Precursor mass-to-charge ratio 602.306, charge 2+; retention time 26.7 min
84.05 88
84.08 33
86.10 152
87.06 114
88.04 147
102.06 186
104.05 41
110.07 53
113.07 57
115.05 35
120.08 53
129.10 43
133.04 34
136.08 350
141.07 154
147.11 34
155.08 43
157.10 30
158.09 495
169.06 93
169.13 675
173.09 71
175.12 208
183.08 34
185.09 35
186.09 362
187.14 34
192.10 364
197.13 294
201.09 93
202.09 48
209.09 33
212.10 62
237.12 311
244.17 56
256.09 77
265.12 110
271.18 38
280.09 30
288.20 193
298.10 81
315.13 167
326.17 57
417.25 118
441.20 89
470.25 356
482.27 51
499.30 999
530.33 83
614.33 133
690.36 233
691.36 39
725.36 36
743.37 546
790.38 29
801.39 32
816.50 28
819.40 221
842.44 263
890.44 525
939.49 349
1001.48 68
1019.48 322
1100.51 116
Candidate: YTPVEDPNLR
Est. probability: 99%
Modifications: none
Molecular formula: C53H82N14O18
Theoretical neutral mass: 1202.5932 Da
Bond coverage: 7 of 9
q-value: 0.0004
Peak annotations:
84.05 88 E-H2O immonium
84.08 33 n/a
86.10 152 L/I immonium
87.06 114 N immonium
88.04 147 D immonium
102.06 186 E immonium
104.05 41 n/a
110.07 53 n/a
113.07 57 n/a
115.05 35 n/a
120.08 53 n/a
129.10 43 n/a
133.04 34 n/a
136.08 350 Y immonium
141.07 154 n/a
147.11 34 n/a
155.08 43 n/a
157.10 30 n/a
158.09 495 y1-NH3
169.06 93 n/a
169.13 675 int(PV-CO)
173.09 71 n/a
175.12 208 y1
183.08 34 n/a
185.09 35 n/a
186.09 362 n/a
187.14 34 n/a
192.10 364 n/a
197.13 294 int(PV)
201.09 93 n/a
202.09 48 n/a
209.09 33 n/a
212.10 62 int(PN)
237.12 311 a2
244.17 56 n/a
256.09 77 n/a
265.12 110 b2
271.18 38 y2-NH3
280.09 30 n/a
288.20 193 y2
298.10 81 n/a
315.13 167 n/a
326.17 57 int(PVE)
417.25 118 n/a
441.20 89 int(PVED)
470.25 356 y8++
482.27 51 y4-NH3
499.30 999 y4
530.33 83 n/a
614.33 133 y5
690.36 233 n/a
691.36 39 n/a
725.36 36 y6-H2O
743.37 546 y6
790.38 29 n/a
801.39 32 n/a
816.50 28 n/a
819.40 221 n/a
842.44 263 y7
890.44 525 n/a
939.49 349 y8
1001.48 68 n/a
1019.48 322 n/a
1100.51 116 n/a
Likely interfering peptide: NAEAEC(cam)IELR/2 at m/z 602.79, with 186.09 [b2], 315.13 [b3], 417.25 [y3], 530.33 [y4], 690.36 [y5], 819.40 [y6], 890.44 [y7], 1019.48 [y8]

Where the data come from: Enzymatic digestion was performed using trypsin. The data were collected using HCD fragmentation.